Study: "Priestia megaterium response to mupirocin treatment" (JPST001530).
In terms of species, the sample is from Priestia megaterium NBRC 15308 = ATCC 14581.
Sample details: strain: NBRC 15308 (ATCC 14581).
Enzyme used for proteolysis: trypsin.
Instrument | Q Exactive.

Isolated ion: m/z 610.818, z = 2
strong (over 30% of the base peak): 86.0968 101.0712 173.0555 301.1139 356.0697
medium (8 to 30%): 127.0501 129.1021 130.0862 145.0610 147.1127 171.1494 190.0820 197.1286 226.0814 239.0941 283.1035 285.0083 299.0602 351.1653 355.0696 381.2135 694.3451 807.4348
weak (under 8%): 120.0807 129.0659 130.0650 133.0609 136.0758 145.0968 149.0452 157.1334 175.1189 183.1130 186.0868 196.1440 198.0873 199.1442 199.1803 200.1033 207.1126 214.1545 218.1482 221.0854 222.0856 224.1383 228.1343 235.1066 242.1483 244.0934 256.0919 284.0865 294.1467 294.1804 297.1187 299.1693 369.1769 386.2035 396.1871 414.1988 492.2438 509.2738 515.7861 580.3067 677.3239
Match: GDQILNAQSFK
Probability correct: 0.99
Mods: none | Intensity explained: 54% | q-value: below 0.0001 | From protein: UDP-N-acetylglucosamine--N-acetylmuramyl-(pentapeptide) pyrophosphoryl-undecaprenol N-acetylglucosamine transferase (murG, A0A0B6AZZ7) | Protein positions: 289-299 | Species: Priestia megaterium | Measured neutral mass: 1219.621 Da | Residues the ladder does not order: G1-D2
Peak labels: 101.0712 (immonium Q) | 173.0555 (b2) | 86.0968 (immonium L/I) | 301.1139 (b3) | 147.1127 (y1) | 129.1021 (y1-18) | 381.2135 (y3) | 130.0862 (y1-17) | 807.4348 (y7) | 145.0610 (a2) | 694.3451 (y6) | 283.1035 (b3-18) | 294.1804 (y2) | 120.0807 (immonium F) | 580.3067 (y5) | 386.2035 (a4) | 299.1693 (internal LNA) | 284.0865 (b3-17) | 509.2738 (y4) | 492.2438 (y4-17) | 677.3239 (y6-17) | 515.7861 (y9-18(2+)) | 414.1988 (b4) | 396.1871 (b4-18)